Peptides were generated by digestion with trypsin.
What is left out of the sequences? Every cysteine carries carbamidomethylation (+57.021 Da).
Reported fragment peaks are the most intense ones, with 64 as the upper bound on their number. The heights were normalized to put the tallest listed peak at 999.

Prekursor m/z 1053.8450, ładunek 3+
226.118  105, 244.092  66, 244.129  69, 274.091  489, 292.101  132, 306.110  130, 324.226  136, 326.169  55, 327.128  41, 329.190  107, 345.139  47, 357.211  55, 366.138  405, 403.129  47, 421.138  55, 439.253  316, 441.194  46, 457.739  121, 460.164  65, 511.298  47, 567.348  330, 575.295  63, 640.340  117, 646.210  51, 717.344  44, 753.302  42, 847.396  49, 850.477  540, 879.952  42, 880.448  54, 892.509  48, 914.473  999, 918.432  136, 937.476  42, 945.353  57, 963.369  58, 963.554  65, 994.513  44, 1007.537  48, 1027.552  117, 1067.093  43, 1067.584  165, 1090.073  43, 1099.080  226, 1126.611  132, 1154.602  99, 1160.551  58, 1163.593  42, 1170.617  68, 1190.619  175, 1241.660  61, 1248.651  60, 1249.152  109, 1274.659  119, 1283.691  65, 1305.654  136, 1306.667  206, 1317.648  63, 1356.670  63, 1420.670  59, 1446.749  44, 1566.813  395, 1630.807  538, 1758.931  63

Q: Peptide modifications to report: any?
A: Yes, this peptide has oxidation on M2 and oxidation on M24.

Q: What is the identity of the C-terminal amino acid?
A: That is arginine (R).

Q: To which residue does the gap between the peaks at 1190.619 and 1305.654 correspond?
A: The gap comes to 115.035. The residue that fits is aspartate (D), residue mass 115.027.

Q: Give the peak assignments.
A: 329.190 -> y3, 575.295 -> y5, 914.473 -> y8, 457.739 -> y8^2, 1027.552 -> y9, 1190.619 -> y10, 1305.654 -> y11, 1420.670 -> y12, 1630.807 -> y14, 879.952 -> y15^2, 937.476 -> y16^2, 1099.080 -> y19^2, 1163.593 -> y20^2, 1248.651 -> y22^2, 306.110 -> b3, 421.138 -> b4, 963.369 -> b9, 511.298 -> y5-CH4SO, 640.340 -> y6-CH4SO, 850.477 -> y8-CH4SO, 963.554 -> y9-CH4SO, 1356.670 -> y12-CH4SO, 1566.813 -> y14-CH4SO, 1090.073 -> y19-H2O^2, 1154.602 -> y20-H2O^2, 403.129 -> b4-H2O, 646.210 -> b6-H2O, 945.353 -> b9-H2O, 324.226 -> int(PII), 326.169 -> int(PLD), 327.128 -> int(TDQ-H2O), 345.139 -> int(TDQ), 357.211 -> int(IDK), 439.253 -> int(PIID), 441.194 -> int(PLDD), 460.164 -> int(TDQD), 567.348 -> int(PIIDK), 717.344 -> int(PLDDYL), 880.448 -> y15^2 isotope, 1249.152 -> y22^2 isotope, 1306.667 -> y11 isotope

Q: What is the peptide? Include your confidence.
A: GM(ox)TDQDGLEPIIDKPLDDYLPLEM(ox)VGPR
P(correct): 0.99

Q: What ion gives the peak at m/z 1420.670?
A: The ion y12 gives the peak at m/z 1420.670; it corresponds to the last 12 residues (DDYLPLEMVGPR), charge 1+.

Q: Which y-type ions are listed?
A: y3, y5, y8, y9, y10, y11, y12, y14, y15, y16, y19, y20 and y22.

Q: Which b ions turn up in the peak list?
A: b3, b4 and b9.